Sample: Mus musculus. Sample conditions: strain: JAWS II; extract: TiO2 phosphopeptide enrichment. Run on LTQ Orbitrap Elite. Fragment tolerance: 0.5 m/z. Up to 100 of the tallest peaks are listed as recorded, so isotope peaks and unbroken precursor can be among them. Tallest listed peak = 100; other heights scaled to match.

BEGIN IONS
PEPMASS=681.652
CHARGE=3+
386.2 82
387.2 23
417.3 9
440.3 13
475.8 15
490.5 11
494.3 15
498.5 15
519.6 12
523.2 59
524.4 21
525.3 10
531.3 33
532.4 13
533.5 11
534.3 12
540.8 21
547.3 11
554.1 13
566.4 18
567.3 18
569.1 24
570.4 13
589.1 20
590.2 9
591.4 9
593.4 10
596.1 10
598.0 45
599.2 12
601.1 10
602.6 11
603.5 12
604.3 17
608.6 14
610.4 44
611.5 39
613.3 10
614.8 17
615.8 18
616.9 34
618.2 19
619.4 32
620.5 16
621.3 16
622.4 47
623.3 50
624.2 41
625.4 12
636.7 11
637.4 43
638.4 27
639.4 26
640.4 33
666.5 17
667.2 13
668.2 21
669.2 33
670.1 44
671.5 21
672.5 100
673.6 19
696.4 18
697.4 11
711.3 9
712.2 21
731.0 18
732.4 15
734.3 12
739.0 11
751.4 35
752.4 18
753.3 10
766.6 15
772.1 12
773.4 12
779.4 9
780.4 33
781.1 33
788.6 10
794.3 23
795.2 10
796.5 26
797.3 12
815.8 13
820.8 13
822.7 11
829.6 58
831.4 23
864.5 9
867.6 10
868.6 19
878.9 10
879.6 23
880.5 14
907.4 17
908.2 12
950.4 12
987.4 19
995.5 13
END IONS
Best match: RQS[Phospho]NVELGEAQEVHPGGR [secure, 99%]
PTMs: phosphorylation on S3
Molecular formula: C80H132N29O32P
Intensity explained: 26%
From protein: Protein Shroom3 (Shroom3, Q9QXN0)
Residues: 673-690
Order not shown by the fragments: R1-S3, N4-E6, G8-E9, A10-Q11, P15-R18
Interpreted peaks:
* 386.2 = y4
* 523.2 = y5
* 829.6 = b14++
* 622.4 = y6
* 598.0 = b11-H3PO4++
* 751.4 = y7
* 780.4 = b14-H3PO4++
* 796.5 = y15++
* 387.2 = y4 13C
* 794.3 = b6
* 524.4 = y5 13C
* 752.4 = y7 13C
* 907.4 = b7
* 475.8 = y9++
* 995.5 = b9-H3PO4
* 908.2 = b7 13C
* 950.4 = y9
* 795.2 = b6 13C
* 711.3 = b12++